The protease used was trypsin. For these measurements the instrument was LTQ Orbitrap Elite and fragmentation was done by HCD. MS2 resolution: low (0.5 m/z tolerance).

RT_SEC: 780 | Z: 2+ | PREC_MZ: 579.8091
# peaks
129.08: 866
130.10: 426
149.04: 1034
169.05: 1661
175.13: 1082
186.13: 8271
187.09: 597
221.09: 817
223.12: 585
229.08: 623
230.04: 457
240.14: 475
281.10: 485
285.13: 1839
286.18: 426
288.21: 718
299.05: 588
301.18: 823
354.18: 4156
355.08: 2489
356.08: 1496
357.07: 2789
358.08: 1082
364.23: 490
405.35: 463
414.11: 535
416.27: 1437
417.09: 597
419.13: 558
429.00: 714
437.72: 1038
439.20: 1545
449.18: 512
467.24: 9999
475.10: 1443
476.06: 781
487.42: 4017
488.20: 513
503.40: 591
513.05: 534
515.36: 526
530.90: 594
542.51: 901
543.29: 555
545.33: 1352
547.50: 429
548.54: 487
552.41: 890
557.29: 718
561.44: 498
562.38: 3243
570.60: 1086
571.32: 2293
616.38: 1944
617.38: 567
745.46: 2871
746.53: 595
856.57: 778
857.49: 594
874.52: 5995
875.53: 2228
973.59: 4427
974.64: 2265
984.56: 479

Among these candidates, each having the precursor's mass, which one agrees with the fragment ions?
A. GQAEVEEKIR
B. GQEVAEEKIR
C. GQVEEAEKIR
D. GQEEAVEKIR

C
Ion matches (b and y): 8 for A, 10 for B, 15 for C and 10 for D.

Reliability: 0.99
Fragment matches:
b2: 186.13
y7: 874.52
y8: 973.59
y8^2+: 487.42
y6: 745.46
y8 M+1: 974.64
y7 M+1: 875.53
y5: 616.38
b3: 285.13
b2-17: 169.05
y3: 416.27
y4: 545.33
y1: 175.13
y7^2+: 437.72
y9-18^2+: 542.51
y2: 288.21
y6 M+1: 746.53
y5 M+1: 617.38
b5: 543.29
b4: 414.11
b9: 984.56